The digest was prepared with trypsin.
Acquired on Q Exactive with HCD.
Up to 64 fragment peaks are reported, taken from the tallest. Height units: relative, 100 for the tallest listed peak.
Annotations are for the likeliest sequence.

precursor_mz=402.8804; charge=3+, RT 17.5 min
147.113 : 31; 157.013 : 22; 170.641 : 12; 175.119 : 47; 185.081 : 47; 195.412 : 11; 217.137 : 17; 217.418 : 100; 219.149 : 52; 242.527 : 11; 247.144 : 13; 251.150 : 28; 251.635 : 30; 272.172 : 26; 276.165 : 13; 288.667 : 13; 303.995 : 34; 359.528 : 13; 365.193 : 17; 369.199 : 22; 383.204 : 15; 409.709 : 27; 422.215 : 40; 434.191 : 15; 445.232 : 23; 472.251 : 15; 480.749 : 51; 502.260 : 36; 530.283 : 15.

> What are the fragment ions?
ion	m/z
y1	147.113
a2	219.149
b2	247.144
y7 2+	409.709
y8 2+	445.232
y9 2+	480.749
y10 2+	530.283

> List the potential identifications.
FVAAGHGKYEK [99%]

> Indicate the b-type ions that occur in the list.
b2.

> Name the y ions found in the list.
y1, y7, y8, y9 and y10.